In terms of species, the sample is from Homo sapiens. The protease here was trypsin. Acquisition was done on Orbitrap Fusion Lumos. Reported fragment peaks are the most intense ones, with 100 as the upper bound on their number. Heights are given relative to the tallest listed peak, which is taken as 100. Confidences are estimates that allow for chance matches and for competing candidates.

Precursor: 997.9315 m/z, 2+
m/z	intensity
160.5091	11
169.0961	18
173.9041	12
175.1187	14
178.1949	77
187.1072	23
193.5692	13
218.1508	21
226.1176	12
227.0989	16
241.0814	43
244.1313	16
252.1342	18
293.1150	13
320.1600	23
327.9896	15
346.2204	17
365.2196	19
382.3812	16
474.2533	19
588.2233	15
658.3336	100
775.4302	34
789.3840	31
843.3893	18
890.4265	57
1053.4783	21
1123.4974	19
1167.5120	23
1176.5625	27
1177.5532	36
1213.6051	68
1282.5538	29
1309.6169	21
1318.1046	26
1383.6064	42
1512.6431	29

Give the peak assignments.
658.3336 [y_6] | 890.4265 [y_8] | 1383.6064 [y_12] | 789.3840 [y_7] | 1512.6431 [y_13] | 1282.5538 [y_11] | 320.1600 [b_3] | 1167.5120 [y_10] | 1053.4783 [y_9] | 474.2533 [y_4] | 175.1187 [y_1]

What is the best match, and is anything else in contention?
VGYYETDNYTMPSPAMR
Conf.: 99%

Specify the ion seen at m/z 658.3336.
Identity of m/z 658.3336: y_6 - the last 6 residues (PSPAMR), charge 1+.

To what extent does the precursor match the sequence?
We calculate m/z 997.9348, so the error is -3.3 ppm.

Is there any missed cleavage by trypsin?
Zero missed sites.

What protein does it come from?
Fatty-acid amide hydrolase 1 (FAAH, O00519), residues 327 to 343.